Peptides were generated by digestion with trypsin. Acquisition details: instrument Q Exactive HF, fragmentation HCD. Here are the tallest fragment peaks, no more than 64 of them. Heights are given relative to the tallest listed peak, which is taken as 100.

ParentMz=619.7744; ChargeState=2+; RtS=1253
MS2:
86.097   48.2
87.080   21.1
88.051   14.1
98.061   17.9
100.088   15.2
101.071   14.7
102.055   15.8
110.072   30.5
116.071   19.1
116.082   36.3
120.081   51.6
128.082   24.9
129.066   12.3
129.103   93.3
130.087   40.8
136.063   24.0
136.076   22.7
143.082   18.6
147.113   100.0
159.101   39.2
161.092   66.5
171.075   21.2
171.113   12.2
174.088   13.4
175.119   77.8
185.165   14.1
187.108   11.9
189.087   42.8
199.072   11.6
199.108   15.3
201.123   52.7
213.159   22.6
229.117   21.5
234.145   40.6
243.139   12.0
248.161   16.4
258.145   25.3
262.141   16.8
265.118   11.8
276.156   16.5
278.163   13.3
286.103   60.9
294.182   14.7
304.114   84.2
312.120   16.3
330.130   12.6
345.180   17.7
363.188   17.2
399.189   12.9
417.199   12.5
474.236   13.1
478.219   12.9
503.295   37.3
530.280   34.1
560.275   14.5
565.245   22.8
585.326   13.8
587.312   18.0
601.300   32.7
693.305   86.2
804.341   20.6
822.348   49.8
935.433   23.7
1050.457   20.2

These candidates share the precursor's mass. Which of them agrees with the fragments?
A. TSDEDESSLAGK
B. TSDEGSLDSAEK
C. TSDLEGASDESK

Which one? C, TSDLEGASDESK. Counting the matched b and y ions gives 5 for A, 6 for B and 12 for C.

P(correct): 0.99
Ion assignments:
147.113: y1
234.145: y2
363.188: y3
478.219: y4
565.245: y5
693.305: y7
822.348: y8
935.433: y9
1050.457: y10
189.087: b2
304.114: b3
417.199: b4
129.103: y1-H2O
130.087: y1-NH3
345.180: y3-H2O
804.341: y8-H2O
171.075: b2-H2O
286.103: b3-H2O
399.189: b4-H2O
161.092: a2
101.071: internal GA-CO
129.066: internal GA
201.123: internal DL-CO
229.117: internal DL
86.097: L/I immonium
102.055: E immonium